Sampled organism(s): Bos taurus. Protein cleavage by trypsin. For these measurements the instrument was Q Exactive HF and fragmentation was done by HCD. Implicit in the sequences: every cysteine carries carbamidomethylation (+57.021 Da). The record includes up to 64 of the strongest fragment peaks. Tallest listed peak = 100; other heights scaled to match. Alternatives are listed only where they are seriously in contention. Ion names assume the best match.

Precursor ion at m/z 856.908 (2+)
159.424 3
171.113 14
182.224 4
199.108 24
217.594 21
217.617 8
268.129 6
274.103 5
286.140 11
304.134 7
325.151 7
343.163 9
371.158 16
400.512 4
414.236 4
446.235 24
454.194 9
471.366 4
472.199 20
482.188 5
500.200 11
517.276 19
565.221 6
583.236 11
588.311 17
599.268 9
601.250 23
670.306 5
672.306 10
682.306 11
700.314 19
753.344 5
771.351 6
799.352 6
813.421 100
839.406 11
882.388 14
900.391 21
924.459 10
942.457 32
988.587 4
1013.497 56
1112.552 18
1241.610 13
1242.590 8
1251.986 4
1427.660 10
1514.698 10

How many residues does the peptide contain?
Its length is 18 residues.

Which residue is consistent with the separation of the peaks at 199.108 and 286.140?
The two peaks differ by 87.032; this matches serine (S), residue mass 87.032.

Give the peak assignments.
446.235 y5; 517.276 y6; 588.311 y7; 813.421 y9; 942.457 y10; 1013.497 y11; 1112.552 y12; 1241.610 y13; 1427.660 y15; 1514.698 y16; 199.108 b2; 286.140 b3; 343.163 b4; 472.199 b5; 601.250 b6; 700.314 b7; 771.351 b8; 900.391 b9; 924.459 y10-H2O; 268.129 b3-H2O; 325.151 b4-H2O; 454.194 b5-H2O; 583.236 b6-H2O; 682.306 b7-H2O; 753.344 b8-H2O; 882.388 b9-H2O; 171.113 a2; 274.103 int SGE; 371.158 int PSGE; 500.200 int PSGEE; 599.268 int PSGEEV

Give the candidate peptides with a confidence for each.
TPSGEEVAEPQAAGGGQK, probability 0.99

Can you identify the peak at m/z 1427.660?
m/z 1427.660 = y15; the last 15 residues (GEEVAEPQAAGGGQK), charge 1+.

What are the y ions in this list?
y5, y6, y7, y9, y10, y11, y12, y13, y15 and y16.

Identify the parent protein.
C-type natriuretic peptide (NPPC, P55206), residues 34 to 51.

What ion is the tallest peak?
You are looking at y9 at m/z 813.421, which corresponds to the last 9 residues (PQAAGGGQK), charge 1+.